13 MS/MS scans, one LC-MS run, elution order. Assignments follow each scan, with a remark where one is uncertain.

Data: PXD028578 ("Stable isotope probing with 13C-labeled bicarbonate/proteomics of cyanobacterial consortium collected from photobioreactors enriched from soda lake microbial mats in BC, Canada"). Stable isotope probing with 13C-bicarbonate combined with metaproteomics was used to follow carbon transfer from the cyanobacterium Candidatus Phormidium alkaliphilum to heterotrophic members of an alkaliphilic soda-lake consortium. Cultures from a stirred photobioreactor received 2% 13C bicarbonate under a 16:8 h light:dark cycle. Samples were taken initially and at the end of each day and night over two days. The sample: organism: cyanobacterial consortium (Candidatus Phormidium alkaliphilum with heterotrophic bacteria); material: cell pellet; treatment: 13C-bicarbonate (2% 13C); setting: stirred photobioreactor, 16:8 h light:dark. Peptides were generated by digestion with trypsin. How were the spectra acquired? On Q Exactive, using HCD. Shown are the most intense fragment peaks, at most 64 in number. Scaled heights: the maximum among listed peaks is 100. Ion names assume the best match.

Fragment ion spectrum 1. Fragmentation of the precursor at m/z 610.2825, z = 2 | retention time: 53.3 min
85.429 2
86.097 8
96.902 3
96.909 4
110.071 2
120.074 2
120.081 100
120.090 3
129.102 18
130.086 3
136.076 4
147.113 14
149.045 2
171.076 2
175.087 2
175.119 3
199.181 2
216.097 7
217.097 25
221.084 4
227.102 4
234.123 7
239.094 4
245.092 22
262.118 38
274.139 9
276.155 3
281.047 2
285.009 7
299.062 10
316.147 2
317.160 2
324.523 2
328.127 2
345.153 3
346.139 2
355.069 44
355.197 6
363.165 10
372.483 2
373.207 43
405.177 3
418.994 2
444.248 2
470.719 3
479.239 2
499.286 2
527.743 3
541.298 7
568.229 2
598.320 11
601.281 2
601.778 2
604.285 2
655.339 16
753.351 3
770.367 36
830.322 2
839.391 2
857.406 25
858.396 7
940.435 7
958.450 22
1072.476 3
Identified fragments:
imm F: 120.08
y3: 373.21
b2: 262.12
y8: 770.37
y9: 857.41
b2-NH3: 245.09
y10: 958.45
y1-H2O: 129.10
y7: 655.34
y1: 147.11
y6: 598.32
b3: 363.17
a2: 234.12
y5: 541.30
y10-H2O: 940.44
internal NT: 216.10
y3-H2O: 355.20
internal PE: 227.10
y1-NH3: 130.09
y11-H2O 2+: 527.74
y2: 276.16
b3-H2O: 345.15
y10-H2O 2+: 470.72
precursor-H2O 2+ iso1: 601.78
b9-NH3: 830.32
b3-NH3: 346.14
y9-H2O: 839.39
precursor-H2O 2+: 601.28
y4: 444.25
Plausible peptides:
1) FNTSN(deam)GGPAPEK (almost certain)
Formula: C52H78N14O20 | Calculated monoisotopic mass: 1218.5517 Da | Residues the ladder does not order: F1-N2

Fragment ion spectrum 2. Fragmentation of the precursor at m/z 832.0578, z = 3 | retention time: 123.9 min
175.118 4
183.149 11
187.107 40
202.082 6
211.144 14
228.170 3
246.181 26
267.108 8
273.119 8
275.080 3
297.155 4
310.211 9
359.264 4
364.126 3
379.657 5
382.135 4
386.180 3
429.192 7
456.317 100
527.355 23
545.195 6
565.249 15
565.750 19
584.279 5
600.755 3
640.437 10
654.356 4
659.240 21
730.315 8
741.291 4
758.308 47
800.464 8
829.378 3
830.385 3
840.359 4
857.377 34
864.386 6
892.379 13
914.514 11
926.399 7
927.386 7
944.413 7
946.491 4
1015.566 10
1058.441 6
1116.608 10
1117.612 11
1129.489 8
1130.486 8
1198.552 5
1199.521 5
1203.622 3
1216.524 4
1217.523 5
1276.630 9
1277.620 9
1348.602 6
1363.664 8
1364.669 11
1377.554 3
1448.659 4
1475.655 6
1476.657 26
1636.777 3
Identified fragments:
y4: 456.32
b6: 758.31
internal VS: 187.11
b7: 857.38
y2: 246.18
y5: 527.36
b5: 659.24
b10 2+ iso1: 565.75
b10 2+: 565.25
internal PI: 211.14
internal PI-CO: 183.15
y8: 914.51
y12 iso1: 1364.67
y10 iso1: 1117.61
y9: 1015.57
y6: 640.44
y10: 1116.61
internal PIV: 310.21
y11: 1276.63
b2: 267.11
internal SNA: 273.12
a6: 730.32
y7: 800.46
b10 iso1: 1130.49
b10: 1129.49
y12: 1363.66
b7 2+: 429.19
b8-H2O: 926.40
b8-NH3: 927.39
b8: 944.41
internal SN: 202.08
b9: 1058.44
b4: 545.20
b6 2+: 379.66
b11 iso1: 1217.52
b3: 382.14
b6-NH3: 741.29
b11: 1216.52
b7-NH3: 840.36
y3: 359.26
y2-H2O: 228.17
a7 iso1: 830.39
a7: 829.38
b3-H2O: 364.13
internal NC(cam): 275.08
Plausible peptides:
1) HEDYNVVSNASC(cam)TTNC(cam)LAPIVK as its M+2 isotope (almost certain)
Formula: C104H166N30O37S2 | Calculated monoisotopic mass: 2491.1472 Da | Residues the ladder does not order: H1-E2, V21-K22

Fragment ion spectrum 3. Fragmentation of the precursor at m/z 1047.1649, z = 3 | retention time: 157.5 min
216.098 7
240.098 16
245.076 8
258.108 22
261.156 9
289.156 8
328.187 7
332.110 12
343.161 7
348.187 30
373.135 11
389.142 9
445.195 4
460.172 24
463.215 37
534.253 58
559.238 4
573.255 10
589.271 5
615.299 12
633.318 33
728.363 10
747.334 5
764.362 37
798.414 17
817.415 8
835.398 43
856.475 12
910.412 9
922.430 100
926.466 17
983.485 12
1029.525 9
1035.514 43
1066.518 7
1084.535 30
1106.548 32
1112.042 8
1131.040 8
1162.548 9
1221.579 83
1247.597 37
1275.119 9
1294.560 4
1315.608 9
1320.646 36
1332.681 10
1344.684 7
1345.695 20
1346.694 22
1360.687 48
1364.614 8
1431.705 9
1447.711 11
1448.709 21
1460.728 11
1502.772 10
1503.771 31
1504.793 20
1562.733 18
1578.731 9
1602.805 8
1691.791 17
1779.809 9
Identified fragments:
y11: 1448.71
y11-NH3: 1431.71
b19 2+: 1112.04
Plausible peptides:
1) ADLEM(ox)Q(deam)IESLTEELAYLKKNHEEEMK as its M+1 isotope (less likely)
2) ADLEM(ox)QIESLTEELAYLKKN(deam)HEEEMK as its M+1 isotope (less likely)
3) YFPNVPEDLETLLEDTDIEFLREDAR (less likely)
4) ADLEM(ox)QIESLTEELAYLKKNHEEEMK as its M+2 isotope (less likely)

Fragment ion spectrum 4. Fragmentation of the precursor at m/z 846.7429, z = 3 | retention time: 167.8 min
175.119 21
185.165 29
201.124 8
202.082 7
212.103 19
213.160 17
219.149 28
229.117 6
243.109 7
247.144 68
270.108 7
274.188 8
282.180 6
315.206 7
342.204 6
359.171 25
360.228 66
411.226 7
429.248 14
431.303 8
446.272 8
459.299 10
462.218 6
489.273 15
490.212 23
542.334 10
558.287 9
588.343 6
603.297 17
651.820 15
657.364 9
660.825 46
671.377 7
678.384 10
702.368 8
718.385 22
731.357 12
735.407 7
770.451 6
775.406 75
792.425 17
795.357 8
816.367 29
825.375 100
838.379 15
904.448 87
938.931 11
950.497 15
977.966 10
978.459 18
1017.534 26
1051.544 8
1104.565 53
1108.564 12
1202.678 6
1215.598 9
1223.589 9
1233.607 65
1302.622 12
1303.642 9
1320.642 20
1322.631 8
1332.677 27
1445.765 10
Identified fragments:
y8-NH3: 775.41
y14 2+: 660.83
a2: 185.17
internal PNF: 359.17
internal PNFM: 490.21
y7-NH3: 718.39
y14: 1320.64
internal GGP: 212.10
y13-H2O 2+: 603.30
b2: 213.16
y8: 792.43
y14-H2O 2+: 651.82
y10: 950.50
y12: 1108.56
y14-H2O: 1302.62
internal PNFMIQ: 731.36
y6: 678.38
y13: 1223.59
y11: 1051.54
b6: 702.37
internal QGG: 243.11
y7: 735.41
internal PN(deam)G: 270.11
Plausible peptides:
1) VIPNFMIQGGC(cam)PN(deam)GTGTGGPGYTIK as its M+1 isotope (highly likely)
Formula: C111H173N29O35S2 | Calculated monoisotopic mass: 2536.2090 Da | Residues the ladder does not order: V1-I2, P3-M6, I7-C11, G16-T17, P20-K25

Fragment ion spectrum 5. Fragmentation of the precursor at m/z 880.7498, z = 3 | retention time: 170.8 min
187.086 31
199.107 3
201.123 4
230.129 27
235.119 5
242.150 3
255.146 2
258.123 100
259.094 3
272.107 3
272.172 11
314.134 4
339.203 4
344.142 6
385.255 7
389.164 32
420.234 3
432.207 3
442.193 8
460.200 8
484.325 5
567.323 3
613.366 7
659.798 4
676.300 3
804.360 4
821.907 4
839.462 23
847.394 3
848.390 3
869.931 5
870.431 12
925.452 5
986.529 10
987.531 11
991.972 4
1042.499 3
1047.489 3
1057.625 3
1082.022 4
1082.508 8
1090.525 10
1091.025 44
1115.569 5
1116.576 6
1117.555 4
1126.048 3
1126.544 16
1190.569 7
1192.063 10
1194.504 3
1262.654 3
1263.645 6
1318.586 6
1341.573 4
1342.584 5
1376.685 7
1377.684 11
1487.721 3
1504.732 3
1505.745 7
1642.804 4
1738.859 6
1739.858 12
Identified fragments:
b2: 258.12
y18 2+: 1091.03
b3: 389.16
a2: 230.13
y7: 839.46
y19 2+: 1126.54
y14: 1739.86
y14 2+: 870.43
y2: 272.17
y8 iso1: 987.53
y11: 1377.68
y20 2+: 1192.06
y8: 986.53
b4: 460.20
y18-NH3 2+: 1082.51
b4-H2O: 442.19
y12: 1505.75
y3: 385.26
y5: 613.37
y9 iso1: 1116.58
internal PH: 235.12
y15-H2O 2+: 925.45
y9: 1115.57
y4: 484.33
y18-H2O 2+: 1082.02
y13: 1642.80
y13 2+: 821.91
y19-H2O 2+: 1117.56
y16 2+: 991.97
internal PTD: 314.13
internal PT: 199.11
y7 2+: 420.23
y10: 1262.65
y17 2+: 1042.50
internal EE: 259.09
a4: 432.21
y12-H2O: 1487.72
y2-NH3: 255.15
Plausible peptides:
1) AWMAPTDQPHQN(deam)FEFPEEVLPR (more likely than not)
2) AWMAPTDQPHQ(deam)NFEFPEEVLPR (less likely)
Too few site-determining ions to place the modification firmly.

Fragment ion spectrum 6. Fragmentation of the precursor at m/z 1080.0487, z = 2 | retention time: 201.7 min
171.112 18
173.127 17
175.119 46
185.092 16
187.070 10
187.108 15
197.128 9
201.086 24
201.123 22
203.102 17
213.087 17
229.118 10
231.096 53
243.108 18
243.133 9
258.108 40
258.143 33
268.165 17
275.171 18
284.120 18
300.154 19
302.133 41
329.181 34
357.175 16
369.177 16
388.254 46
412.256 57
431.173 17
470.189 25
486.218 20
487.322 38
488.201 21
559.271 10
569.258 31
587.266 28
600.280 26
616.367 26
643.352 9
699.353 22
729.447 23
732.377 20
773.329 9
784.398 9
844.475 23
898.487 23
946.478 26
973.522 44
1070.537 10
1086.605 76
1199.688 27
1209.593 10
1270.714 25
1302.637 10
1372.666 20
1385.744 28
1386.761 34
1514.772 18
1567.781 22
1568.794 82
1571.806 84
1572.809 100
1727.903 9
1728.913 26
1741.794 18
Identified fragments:
y14 iso1: 1572.81
y14: 1571.81
y9: 1086.61
b2: 231.10
y3: 388.25
y8: 973.52
b3: 302.13
internal AEG: 258.11
y4: 487.32
y2-NH3: 258.14
b6-H2O: 569.26
b6: 587.27
y12: 1385.74
y10: 1199.69
y16 iso1: 1728.91
y5: 616.37
b5-H2O: 470.19
y11: 1270.71
internal EA: 201.09
y6: 729.45
y7: 844.48
internal DL-CO: 201.12
b5: 488.20
internal DAI: 300.15
y13: 1514.77
y2: 275.17
b3-H2O: 284.12
b4: 431.17
a2: 203.10
b2-H2O: 213.09
internal AEGV: 357.18
a6: 559.27
internal EG: 187.07
precursor-H2O 2+: 1070.54
internal DL: 229.12
y16: 1727.90
b8: 773.33
internal IE: 243.13
Plausible peptides:
1) TEAEGVGEDAIIEDLEVLQK as its M+1 isotope (almost certain)
Formula: C92H152N22O37 | Calculated monoisotopic mass: 2157.0689 Da | Residues the ladder does not order: T1-E2, Q19-K20

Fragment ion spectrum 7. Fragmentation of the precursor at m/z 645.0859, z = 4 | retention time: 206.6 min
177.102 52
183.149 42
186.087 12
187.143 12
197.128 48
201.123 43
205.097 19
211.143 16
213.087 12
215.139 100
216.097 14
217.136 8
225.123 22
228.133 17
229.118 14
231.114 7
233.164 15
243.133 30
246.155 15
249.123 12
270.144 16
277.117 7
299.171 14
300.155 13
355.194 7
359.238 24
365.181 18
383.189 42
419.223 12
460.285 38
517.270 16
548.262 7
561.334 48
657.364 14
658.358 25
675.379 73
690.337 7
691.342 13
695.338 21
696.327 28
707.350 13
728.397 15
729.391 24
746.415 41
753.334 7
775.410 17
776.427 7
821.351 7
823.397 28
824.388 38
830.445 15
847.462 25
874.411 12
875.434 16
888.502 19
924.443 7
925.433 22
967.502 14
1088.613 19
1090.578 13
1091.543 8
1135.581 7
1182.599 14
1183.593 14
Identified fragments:
a2: 215.14
y6: 675.38
internal GF-CO: 177.10
y5: 561.33
internal PI-CO: 183.15
b4-H2O: 383.19
y7: 746.42
y4: 460.29
b2: 243.13
y6-NH3: 658.36
y8: 847.46
y3: 359.24
y7-NH3: 729.39
b2-H2O: 225.12
internal GF: 205.10
y10-H2O 2+: 517.27
internal PI: 211.14
y2: 246.16
y8-NH3: 830.45
y7-H2O: 728.40
y6-H2O: 657.36
internal NT: 216.10
internal PIIMHD: 707.35
y11-H2O: 1090.58
b3: 300.16
internal AN: 186.09
internal FT: 249.12
y11-NH3: 1091.54
internal FT-H2O: 231.11
Plausible peptides:
1) EIGTPIIMHDFLTGGFTANTTLAR as its M+1 isotope (highly likely)
Formula: C115H182N30O35S | Calculated monoisotopic mass: 2575.3105 Da | Residues the ladder does not order: E1-I2, T4-F16, A23-R24

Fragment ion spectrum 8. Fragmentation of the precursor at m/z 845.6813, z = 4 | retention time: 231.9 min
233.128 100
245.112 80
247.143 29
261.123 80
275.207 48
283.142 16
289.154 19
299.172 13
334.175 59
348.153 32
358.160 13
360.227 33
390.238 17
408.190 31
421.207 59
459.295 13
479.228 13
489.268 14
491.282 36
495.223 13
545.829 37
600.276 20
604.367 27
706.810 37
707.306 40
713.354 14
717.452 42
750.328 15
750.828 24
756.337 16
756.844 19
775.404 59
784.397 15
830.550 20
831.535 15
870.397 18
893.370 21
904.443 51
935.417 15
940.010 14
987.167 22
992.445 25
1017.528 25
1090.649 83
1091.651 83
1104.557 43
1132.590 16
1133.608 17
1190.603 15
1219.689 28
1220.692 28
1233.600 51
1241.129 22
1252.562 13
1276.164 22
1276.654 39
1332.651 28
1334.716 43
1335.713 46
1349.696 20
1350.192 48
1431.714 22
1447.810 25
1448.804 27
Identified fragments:
y9 iso1: 1091.65
y9: 1090.65
b3: 334.18
b4: 421.21
y23 2+ iso1: 1350.19
y2: 275.21
y11 iso1: 1335.71
y11: 1334.72
y6: 717.45
y22 2+ iso1: 1276.65
y9 2+: 545.83
y4: 491.28
internal SPY: 348.15
internal PYF: 408.19
y10 iso1: 1220.69
y10: 1219.69
y5: 604.37
y12 iso1: 1448.80
y12: 1447.81
y22 2+: 1276.16
y23 2+: 1349.70
y7: 830.55
y3: 390.24
y19 2+: 1132.59
internal SPYF: 495.22
internal LDE: 358.16
internal PYFA: 479.23
Plausible peptides:
1) GYISPYFATDTERMEAVLDEPYILLTDKK as its M+1 isotope (almost certain)
Formula: C154H236N34O49S | Calculated monoisotopic mass: 3377.6741 Da | Residues the ladder does not order: G1-I3, P5-Y6, A8-D10, T11-V17, P21-Y22

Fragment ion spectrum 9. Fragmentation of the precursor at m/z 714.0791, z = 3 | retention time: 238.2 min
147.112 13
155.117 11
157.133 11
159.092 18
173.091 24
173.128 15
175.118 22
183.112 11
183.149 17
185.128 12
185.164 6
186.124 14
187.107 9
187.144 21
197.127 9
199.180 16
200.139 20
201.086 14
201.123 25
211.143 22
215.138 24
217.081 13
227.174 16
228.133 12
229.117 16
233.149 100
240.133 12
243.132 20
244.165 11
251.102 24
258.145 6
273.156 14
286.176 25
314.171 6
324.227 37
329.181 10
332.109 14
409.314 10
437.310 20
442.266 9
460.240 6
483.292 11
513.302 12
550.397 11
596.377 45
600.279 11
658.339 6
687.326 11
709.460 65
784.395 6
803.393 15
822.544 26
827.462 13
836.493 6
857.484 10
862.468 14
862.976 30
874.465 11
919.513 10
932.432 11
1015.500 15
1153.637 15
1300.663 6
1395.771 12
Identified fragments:
y2: 233.15
b7: 709.46
b6: 596.38
internal PLL: 324.23
b8: 822.54
y3-H2O: 286.18
y2-H2O: 215.14
internal PLLI: 437.31
b11: 1153.64
b3: 273.16
internal SED: 332.11
b16 2+: 862.47
b13: 1395.77
internal PLLII: 550.40
b5: 483.29
internal KEA: 329.18
internal KEAL: 442.27
internal EAL: 314.17
y12-H2O: 1300.66
Plausible peptides:
1) SGKPLLIISEDIEKEALATL (highly likely)
Formula: C96H166N22O32 | Calculated monoisotopic mass: 2139.2039 Da | Residues the ladder does not order: S1-K3, P4-L5, S9-D11, I12-E13, K14-A16, L17-A18, T19-L20

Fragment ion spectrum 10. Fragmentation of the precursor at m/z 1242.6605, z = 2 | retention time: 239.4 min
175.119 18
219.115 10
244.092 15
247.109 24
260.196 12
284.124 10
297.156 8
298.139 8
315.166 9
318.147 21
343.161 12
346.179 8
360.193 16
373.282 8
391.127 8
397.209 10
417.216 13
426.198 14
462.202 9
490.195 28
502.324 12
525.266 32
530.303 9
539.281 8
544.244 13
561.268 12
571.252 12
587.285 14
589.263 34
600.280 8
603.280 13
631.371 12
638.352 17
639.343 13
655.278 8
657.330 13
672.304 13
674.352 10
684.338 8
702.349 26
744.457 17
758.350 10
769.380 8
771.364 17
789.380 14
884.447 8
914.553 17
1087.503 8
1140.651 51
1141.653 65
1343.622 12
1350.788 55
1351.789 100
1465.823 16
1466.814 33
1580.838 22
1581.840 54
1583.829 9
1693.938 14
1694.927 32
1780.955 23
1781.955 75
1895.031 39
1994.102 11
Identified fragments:
y12 iso1: 1351.79
y16 iso1: 1781.96
y10 iso1: 1141.65
y12: 1350.79
y14 iso1: 1581.84
y10: 1140.65
b6: 589.26
y13 iso1: 1466.81
b6-CH4SO: 525.27
b5: 490.20
b7: 702.35
y16: 1780.96
y14: 1580.84
internal AVM(ox): 318.15
y6: 744.46
b7-CH4SO: 638.35
y8: 914.55
b8-H2O: 771.36
y13: 1465.82
internal M(ox)VL: 360.19
b3: 244.09
b5-CH4SO: 426.20
b8: 789.38
y15: 1693.94
internal AVM(ox)V: 417.22
y2: 260.20
y4: 502.32
b4: 343.16
a6: 561.27
b6-H2O: 571.25
y5: 631.37
a7: 674.35
internal PEG: 284.12
internal LPEG: 397.21
a5: 462.20
a4: 315.17
y3: 373.28
internal VM(ox)V: 346.18
b7-H2O: 684.34
b9-H2O: 884.45
Plausible peptides:
1) GDAVM(ox)VLSLDDPLPEGILEEILK as its M+2 isotope (almost certain)
Formula: C110H184N24O38S | Calculated monoisotopic mass: 2481.2924 Da | Residues the ladder does not order: G1-A3, P12-L13, P14-E15, G16-I17, L22-K23

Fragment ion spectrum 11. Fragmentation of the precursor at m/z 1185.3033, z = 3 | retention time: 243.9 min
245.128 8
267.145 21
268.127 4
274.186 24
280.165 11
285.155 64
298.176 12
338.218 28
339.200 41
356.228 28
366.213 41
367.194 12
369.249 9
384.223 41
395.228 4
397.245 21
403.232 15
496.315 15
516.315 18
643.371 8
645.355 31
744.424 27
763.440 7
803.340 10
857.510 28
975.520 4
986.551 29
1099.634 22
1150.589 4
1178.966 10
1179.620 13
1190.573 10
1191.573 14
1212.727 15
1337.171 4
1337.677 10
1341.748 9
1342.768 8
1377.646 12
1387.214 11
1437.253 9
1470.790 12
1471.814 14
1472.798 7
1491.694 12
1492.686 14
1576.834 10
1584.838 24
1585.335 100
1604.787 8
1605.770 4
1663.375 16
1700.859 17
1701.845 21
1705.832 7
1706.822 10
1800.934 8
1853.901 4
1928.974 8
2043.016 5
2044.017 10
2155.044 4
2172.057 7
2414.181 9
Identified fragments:
y27 2+: 1585.34
b3: 285.16
b4: 384.22
b4-H2O: 366.21
y5: 645.36
y8: 986.55
y7: 857.51
a4: 356.23
y6: 744.42
y2: 274.19
y9: 1099.63
b3-H2O: 267.15
internal VPSL: 397.25
y4: 516.32
y14: 1700.86
y29 2+: 1663.38
y10: 1212.73
y3: 403.23
internal PSLVV: 496.32
b4-NH3: 367.19
y12: 1470.79
internal PSL: 298.18
y23 2+: 1387.21
internal PSL-H2O: 280.17
y17: 2044.02
y27-NH3 2+: 1576.83
precursor-H2O 3+: 1178.97
y22 2+: 1337.68
y20: 2414.18
y11: 1341.75
y16: 1928.97
y18: 2172.06
b8-NH3: 763.44
y18-NH3: 2155.04
b3-NH3: 268.13
y19 2+: 1150.59
b18-H2O 2+: 975.52
Plausible peptides:
1) QVGVPSLVVFLNKQDQ(deam)VDDEELLELVELEVR as its M+1 isotope (about even)
2) QVGVPSLVVFLNKQ(deam)DQVDDEELLELVELEVR as its M+1 isotope (less likely)
3) QVGVPSLVVFLN(deam)KQDQVDDEELLELVELEVR as its M+1 isotope (less likely)

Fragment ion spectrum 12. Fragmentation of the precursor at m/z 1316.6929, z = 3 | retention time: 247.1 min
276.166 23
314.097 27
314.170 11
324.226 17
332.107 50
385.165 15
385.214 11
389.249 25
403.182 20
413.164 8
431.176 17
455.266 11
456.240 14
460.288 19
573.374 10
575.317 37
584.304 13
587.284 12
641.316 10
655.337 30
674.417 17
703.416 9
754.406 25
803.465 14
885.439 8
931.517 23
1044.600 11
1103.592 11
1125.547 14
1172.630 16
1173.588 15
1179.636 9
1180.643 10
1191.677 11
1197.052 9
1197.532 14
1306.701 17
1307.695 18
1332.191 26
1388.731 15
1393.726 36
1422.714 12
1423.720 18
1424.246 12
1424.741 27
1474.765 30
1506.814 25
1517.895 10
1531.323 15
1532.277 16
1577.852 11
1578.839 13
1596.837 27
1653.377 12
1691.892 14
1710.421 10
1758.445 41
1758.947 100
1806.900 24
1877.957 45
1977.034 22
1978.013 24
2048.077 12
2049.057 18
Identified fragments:
b3: 332.11
y5: 575.32
b3-H2O: 314.10
b7: 754.41
a4: 403.18
y13 iso1: 1423.72
y19: 2049.06
b4: 431.18
y13: 1422.71
y3-NH3: 314.17
y10 iso1: 1180.64
b6: 641.32
y10: 1179.64
y6: 703.42
b4-H2O: 413.16
b8: 885.44
Plausible peptides:
1) ESDVPIIMLTALGDVADRITGLELGADDYVVKPFSPK as its M+3 isotope (highly likely)
Formula: C177H286N42O57S | Calculated monoisotopic mass: 3944.0493 Da | Residues the ladder does not order: E1-D3, P5-I6, L9-R18, I19-L24, G25-D27, D28-V31, P33-K37

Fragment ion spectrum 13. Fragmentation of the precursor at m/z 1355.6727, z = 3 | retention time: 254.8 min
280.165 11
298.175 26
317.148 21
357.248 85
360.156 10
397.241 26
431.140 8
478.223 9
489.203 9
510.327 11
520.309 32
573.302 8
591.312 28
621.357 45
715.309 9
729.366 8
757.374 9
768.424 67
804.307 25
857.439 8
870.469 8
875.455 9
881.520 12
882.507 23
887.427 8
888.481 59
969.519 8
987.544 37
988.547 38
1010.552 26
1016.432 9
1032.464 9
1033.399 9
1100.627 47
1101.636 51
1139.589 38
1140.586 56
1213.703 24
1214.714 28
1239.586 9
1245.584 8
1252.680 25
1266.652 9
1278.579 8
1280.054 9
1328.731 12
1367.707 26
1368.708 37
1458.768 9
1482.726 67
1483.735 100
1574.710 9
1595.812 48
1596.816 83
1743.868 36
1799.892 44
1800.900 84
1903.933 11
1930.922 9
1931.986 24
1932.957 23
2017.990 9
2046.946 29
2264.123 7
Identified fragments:
y12 iso1: 1483.74
y3: 357.25
y15 iso1: 1800.90
y13 iso1: 1596.82
y12: 1482.73
y6: 768.42
b8: 888.48
y9 iso1: 1140.59
b10 iso1: 1101.64
y13: 1595.81
b10: 1100.63
y5: 621.36
y15: 1799.89
y9: 1139.59
b9 iso1: 988.55
b9: 987.54
y11 iso1: 1368.71
y4: 520.31
b11 iso1: 1214.71
y11: 1367.71
y8: 1010.55
y10: 1252.68
b11: 1213.70
y7: 881.52
b12: 1328.73
b17: 1903.93
internal MLD: 360.16
b7-H2O: 757.37
y16: 1930.92
internal DEAD: 431.14
b8-H2O: 870.47
b9-H2O: 969.52
Plausible peptides:
1) LKDFAP(ox)SIVILDEADEMLDMGFLDDIEEIFTYLPK as its M+3 isotope (almost certain)
Formula: C186H285N37O60S2 | Calculated monoisotopic mass: 4060.9829 Da | Residues the ladder does not order: L1-I8, E13-M17, L18-D19, G21-F22, L33-K35